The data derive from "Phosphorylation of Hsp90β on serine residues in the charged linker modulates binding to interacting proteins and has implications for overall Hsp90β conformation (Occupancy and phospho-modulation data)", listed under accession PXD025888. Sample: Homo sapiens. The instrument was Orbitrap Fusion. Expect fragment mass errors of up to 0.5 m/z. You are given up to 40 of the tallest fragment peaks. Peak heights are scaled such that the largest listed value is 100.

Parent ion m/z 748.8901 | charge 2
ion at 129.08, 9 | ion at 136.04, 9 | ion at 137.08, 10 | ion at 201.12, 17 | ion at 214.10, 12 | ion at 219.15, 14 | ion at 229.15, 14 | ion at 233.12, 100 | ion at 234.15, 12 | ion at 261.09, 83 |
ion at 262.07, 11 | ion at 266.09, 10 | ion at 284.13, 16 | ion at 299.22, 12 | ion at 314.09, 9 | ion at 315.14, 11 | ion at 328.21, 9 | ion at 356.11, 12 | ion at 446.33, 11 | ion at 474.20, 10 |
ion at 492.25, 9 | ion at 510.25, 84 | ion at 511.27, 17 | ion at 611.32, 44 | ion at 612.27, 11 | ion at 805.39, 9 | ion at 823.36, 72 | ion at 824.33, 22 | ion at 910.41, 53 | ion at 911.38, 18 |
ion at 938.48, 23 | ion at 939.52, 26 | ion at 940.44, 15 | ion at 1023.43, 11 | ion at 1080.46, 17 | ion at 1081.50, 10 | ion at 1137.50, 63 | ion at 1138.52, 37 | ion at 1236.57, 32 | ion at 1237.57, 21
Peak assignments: 137.08: y(1)-H2O, 233.12: a(2), 261.09: b(2), 266.09: y(2)-H2O, 284.13: y(2), 446.33: a(5), 474.20: b(5), 492.25: y(4)-H2O, 510.25: y(4), 511.27: y(4) iso1, 611.32: y(5), 612.27: y(5) iso1, 805.39: y(7)-H2O, 823.36: y(7), 824.33: y(7) iso1, 910.41: y(8), 911.38: y(8) iso1, 1023.43: y(9), 1080.46: y(10), 1081.50: y(10) iso1, 1137.50: y(11), 1138.52: y(11) iso1, 1236.57: y(12), 1237.57: y(12) iso1
Proposed peptide: IFVGGLSPDTPEEK(+8)
Certainty: 99%
Modifications: a heavy SILAC label on K14
Elemental formula: C61[13C]6H105N13[15N]2O23
Bond coverage: 9 of 13
Protein's organism: Homo sapiens
Precursor neutral mass: 1495.766 Da
Residues whose order the peaks leave open: I1-F2, P8-D9, P11-E12, E13-K14